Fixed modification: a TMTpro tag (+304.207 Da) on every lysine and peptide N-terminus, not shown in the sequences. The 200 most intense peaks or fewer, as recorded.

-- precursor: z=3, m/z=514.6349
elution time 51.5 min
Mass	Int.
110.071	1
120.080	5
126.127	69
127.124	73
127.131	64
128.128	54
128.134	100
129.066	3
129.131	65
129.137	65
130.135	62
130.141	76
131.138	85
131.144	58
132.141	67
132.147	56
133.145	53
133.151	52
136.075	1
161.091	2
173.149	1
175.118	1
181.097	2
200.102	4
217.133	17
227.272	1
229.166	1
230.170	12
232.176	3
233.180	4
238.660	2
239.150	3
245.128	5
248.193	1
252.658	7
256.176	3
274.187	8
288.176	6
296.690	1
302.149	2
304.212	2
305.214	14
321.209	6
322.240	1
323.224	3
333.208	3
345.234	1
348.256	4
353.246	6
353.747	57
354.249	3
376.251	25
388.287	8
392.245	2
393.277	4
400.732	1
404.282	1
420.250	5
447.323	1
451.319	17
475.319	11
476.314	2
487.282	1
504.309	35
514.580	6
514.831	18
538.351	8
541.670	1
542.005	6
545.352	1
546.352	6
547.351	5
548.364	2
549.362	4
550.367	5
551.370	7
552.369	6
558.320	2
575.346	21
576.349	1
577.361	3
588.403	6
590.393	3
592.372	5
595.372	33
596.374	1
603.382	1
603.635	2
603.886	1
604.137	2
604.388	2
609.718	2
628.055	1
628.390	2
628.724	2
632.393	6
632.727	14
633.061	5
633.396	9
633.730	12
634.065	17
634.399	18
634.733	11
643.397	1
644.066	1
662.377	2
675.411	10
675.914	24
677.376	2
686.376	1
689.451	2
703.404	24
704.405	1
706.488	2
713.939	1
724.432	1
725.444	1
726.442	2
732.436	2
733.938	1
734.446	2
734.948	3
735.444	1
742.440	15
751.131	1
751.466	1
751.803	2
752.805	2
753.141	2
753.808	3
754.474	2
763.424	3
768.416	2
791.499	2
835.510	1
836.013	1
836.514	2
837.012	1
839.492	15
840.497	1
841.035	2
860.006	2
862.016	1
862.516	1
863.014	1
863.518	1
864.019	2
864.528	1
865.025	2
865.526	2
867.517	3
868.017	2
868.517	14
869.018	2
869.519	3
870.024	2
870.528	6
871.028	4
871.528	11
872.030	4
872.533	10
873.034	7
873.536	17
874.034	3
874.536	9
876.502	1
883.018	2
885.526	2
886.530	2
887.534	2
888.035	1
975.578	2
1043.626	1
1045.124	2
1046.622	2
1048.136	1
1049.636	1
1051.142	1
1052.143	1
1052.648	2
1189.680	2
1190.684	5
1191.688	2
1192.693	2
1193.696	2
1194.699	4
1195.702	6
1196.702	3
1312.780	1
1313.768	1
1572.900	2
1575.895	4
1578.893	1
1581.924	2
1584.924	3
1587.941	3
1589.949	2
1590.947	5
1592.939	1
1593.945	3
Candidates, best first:
* AQAQPFGSK, 99%
Chemical formula: C57[13C]14H114N14[15N]4O19; Error: -1.9 ppm; Matched intensity: 66%; Bond coverage: 8 of 8; Taxon: Homo sapiens; Residues whose order the peaks leave open: none
Ions assigned: 120.080 (imm F); 126.127 (reporter ion); 127.124 (reporter ion); 127.131 (reporter ion); 128.128 (reporter ion); 128.134 (reporter ion); 129.131 (reporter ion); 129.137 (reporter ion); 130.135 (reporter ion); 130.141 (reporter ion); 131.138 (reporter ion); 131.144 (reporter ion); 132.141 (reporter ion); 132.147 (reporter ion); 133.145 (reporter ion); 133.151 (reporter ion); 302.149 (internal PFG); 305.214 (intact tag); 348.256 (a1); 376.251 (b1); 420.250 (y5^2); 451.319 (y1); 476.314 (a2); 487.282 (b2-NH3); 504.309 (b2); 538.351 (y2); 558.320 (b3-NH3); 575.346 (b3); 576.349 (b3 isotope); 577.361 (y3-H2O); 595.372 (y3); 596.374 (y3 isotope); 675.411 (a4); 686.376 (b4-NH3); 703.404 (b4); 704.405 (b4 isotope); 724.432 (y4-H2O); 742.440 (y4); 839.492 (y5); 840.497 (y5 isotope)

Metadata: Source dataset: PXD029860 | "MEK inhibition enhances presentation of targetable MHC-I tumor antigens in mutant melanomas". The sample is from Homo sapiens. Digestion: trypsin. Spectra were acquired by HCD fragmentation; the instrument was Orbitrap Exploris 480.